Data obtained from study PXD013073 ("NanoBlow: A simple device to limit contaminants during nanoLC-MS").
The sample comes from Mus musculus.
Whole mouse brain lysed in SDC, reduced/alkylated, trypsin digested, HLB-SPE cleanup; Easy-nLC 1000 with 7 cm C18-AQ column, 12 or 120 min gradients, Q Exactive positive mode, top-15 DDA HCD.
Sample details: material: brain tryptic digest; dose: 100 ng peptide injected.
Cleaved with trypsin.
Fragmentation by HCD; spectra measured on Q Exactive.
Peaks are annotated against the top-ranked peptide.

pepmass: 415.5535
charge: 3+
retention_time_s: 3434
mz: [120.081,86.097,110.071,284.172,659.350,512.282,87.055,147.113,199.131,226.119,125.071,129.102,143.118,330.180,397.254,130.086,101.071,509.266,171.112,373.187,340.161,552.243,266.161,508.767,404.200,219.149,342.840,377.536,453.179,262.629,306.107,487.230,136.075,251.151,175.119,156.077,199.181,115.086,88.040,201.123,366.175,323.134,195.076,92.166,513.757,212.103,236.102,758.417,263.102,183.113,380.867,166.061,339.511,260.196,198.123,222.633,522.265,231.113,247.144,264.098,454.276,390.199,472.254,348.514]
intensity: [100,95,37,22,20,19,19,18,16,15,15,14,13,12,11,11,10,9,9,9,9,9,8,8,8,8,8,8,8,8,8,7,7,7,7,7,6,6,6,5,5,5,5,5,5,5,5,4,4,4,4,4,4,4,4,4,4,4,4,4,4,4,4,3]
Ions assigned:
y1: 147.113
y2: 284.172
y3: 397.254
y3 2+: 199.131
y4: 512.282
y5: 659.350
y5 2+: 330.180
y6: 758.417
y9 3+: 377.536
b2: 212.103
b3: 340.161
b4: 487.230
y1-H2O: 129.102
y1-NH3: 130.086
y2-H2O: 266.161
y8-NH3 2+: 508.767
b2-NH3: 195.076
b3-NH3: 323.134
a1: 87.055
PQ-CO internal: 198.123
FV-CO internal: 219.149
PQ internal: 226.119
FV internal: 247.144
IH internal: 251.151
FD internal: 263.102
DIH internal: 366.175
PQF internal: 373.187
PQFV internal: 472.254
imm L/I: 86.097
imm D: 88.040
imm Q: 101.071
imm H: 110.071
imm F: 120.081
y8-NH3 2+ M+1: 509.266
Putative peptide: NPQFVFDIHK - firm
Modifications: none | Monoisotopic mass: 1243.6350 Da | Matched intensity: 74% | Cleavages seen: 9 of 9